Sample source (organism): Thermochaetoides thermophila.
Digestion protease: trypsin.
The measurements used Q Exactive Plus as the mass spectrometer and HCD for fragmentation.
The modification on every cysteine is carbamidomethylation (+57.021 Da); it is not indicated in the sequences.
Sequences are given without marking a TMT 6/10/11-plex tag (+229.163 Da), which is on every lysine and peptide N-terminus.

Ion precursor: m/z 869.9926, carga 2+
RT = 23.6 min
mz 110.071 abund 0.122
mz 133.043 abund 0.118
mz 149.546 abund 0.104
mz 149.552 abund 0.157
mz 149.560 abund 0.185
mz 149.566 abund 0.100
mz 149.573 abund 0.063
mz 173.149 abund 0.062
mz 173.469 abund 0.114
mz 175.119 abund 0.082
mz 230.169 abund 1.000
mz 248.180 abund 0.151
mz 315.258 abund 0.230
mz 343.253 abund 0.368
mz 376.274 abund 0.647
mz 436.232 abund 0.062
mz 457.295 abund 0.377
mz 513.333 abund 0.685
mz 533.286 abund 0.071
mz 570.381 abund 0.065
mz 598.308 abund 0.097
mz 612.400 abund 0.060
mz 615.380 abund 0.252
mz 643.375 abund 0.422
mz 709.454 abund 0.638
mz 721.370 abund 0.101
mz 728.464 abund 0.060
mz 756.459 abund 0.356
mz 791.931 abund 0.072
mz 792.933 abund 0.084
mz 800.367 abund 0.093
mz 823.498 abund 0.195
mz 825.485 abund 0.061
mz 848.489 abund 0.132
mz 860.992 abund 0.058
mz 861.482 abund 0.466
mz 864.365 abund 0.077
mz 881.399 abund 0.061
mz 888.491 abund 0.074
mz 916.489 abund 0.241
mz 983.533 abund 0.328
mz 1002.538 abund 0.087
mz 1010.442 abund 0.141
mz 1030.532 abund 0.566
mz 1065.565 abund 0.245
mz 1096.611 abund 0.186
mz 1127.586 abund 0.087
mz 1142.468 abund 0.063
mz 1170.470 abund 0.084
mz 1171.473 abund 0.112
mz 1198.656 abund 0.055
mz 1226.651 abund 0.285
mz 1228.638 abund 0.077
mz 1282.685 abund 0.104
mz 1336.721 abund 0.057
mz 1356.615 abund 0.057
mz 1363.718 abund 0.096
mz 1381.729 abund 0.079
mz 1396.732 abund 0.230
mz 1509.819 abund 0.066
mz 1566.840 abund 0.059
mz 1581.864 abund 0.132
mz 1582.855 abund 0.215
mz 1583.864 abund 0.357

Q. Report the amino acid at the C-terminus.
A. Lysine, written K.

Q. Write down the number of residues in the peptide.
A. Residues: 10.

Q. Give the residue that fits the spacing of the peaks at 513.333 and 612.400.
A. The peaks are 99.067 apart, matching valine (V) with residue mass 99.068.

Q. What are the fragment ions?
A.
376.27: y(1)
513.33: y(2)
612.40: y(3)
709.45: y(4)
823.50: y(5)
983.53: y(6)
1096.61: y(7)
1282.69: y(8)
1396.73: y(9)
343.25: b(1)
457.30: b(2)
643.38: b(3)
756.46: b(4)
916.49: b(5)
1030.53: b(6)
1127.59: b(7)
1226.65: b(8)
1363.72: b(9)
315.26: a(1)
615.38: a(3)
728.46: a(4)
888.49: a(5)
1002.54: a(6)
1198.66: a(8)
860.99: prec-H2O++
861.48: prec-NH3++
110.07: immonium H
133.04: immonium C(cam)
230.17: tag ion

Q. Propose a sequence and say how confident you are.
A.
- INWICNPVHK (confidence 99%)

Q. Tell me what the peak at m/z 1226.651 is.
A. The peak at m/z 1226.651 is the ion b(8), which here means the first 8 residues (INWICNPV), charge 1+.